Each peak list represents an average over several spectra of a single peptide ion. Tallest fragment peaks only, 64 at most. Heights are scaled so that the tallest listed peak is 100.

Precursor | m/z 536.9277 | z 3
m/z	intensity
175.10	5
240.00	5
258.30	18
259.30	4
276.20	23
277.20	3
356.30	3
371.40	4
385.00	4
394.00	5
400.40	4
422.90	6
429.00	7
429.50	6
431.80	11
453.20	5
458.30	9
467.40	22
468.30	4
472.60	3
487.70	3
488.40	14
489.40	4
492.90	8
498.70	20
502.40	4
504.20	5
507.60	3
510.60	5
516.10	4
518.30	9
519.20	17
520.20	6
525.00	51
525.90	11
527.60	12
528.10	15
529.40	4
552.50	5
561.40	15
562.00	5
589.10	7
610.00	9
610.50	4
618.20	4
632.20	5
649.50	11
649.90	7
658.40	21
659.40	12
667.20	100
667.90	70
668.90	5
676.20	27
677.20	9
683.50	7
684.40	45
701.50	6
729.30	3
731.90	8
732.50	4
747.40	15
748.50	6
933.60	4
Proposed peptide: DKRPFSMASTPDEK
Reliability: firm, 99%
Monoisotopic mass: 1607.7614 Da; Explained intensity: 45%; Protein's organism: Escherichia coli
Peak labels:
- y(2)-H2O, 258.30
- y(2), 276.20
- b(3), 400.40
- b(7)(2+), 431.80
- b(8)-H2O(2+), 458.30
- b(8)(2+), 467.40
- y(4), 488.40
- y(4) isotope, 489.40
- y(13)(3+), 498.70
- b(10)(2+), 561.40
- b(11)(2+), 610.00
- y(6)-H2O or b(12)-H2O(2+), 658.40
- b(12)(2+), 667.20
- y(6), 676.20
- y(6) isotope, 677.20
- y(12)(2+), 683.50
- b(13)(2+), 731.90
- y(7) or y(13)(2+), 747.40
- b(8), 933.60

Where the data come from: Derived from Escherichia coli. For these spectra the fragmentation method was CID. Fragment m/z values are accurate only to about 0.5.